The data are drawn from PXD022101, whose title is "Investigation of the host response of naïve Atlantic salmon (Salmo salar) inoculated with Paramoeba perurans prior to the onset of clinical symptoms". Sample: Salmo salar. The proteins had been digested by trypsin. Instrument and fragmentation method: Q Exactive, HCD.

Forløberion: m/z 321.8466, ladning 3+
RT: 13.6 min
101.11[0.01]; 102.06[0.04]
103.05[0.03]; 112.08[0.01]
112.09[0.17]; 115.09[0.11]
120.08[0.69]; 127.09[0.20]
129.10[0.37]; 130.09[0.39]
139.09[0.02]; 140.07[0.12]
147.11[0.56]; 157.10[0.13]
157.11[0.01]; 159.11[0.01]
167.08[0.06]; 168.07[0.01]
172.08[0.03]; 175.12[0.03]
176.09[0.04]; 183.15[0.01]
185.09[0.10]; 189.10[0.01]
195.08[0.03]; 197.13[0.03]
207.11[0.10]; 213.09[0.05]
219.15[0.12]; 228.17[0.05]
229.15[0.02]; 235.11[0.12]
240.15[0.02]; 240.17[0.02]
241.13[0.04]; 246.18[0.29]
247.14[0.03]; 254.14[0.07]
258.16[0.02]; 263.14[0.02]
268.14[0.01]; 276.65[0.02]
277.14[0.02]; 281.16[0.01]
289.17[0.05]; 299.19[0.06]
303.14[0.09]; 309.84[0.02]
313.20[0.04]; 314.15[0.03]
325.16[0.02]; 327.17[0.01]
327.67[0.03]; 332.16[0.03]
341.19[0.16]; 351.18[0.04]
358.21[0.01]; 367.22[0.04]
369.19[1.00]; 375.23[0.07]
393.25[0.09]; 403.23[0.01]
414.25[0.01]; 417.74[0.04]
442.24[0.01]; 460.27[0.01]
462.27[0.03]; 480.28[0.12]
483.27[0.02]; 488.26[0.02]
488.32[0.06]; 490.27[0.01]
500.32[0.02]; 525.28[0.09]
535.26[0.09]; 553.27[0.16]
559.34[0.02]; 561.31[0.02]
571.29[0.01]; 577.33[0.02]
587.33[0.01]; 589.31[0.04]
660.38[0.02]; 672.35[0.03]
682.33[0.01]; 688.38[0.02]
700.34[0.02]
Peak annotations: 369.19 b3-H2O, 120.08 imm(F), 147.11 y1, 130.09 y1-NH3, 129.10 y1-H2O, 246.18 y2, 112.09 imm(R-NH3), 341.19 internal-RPS, 553.27 b5-H2O, 157.10 internal-PS-CO, 480.28 y4, 235.11 internal-SF, 219.15 internal-FV-CO, 185.09 internal-PS, 207.11 internal-SF-CO, 393.25 y3, 167.08 internal-PS-H2O, 289.17 y5 2+, 228.17 y2-H2O, 213.09 b2-H2O, 102.06 a1, 367.22 y6 2+, 417.74 y7 2+, 197.13 y3 2+, 332.16 internal-PSF, 247.14 internal-FV, 314.15 internal-PSF-H2O, 462.27 y4-H2O, 258.16 internal-TR, 577.33 y5, 488.26 internal-RPSF, 277.14 b5-H2O 2+, 240.15 internal-TR-H2O, 229.15 y2-NH3, 700.34 b6-H2O, 101.11 imm(K), 442.24 internal-TRPS, 358.21 y6-H2O 2+
First choice: ETRPSFVK 99%
Chemical formula: C43H70N12O13 | Calculated mass: 962.5185 Da | Mass error: -0.6 ppm | Intensity explained: 75% | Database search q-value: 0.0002 | Measured neutral mass: 962.518 Da | Order not fixed by the main ion series: none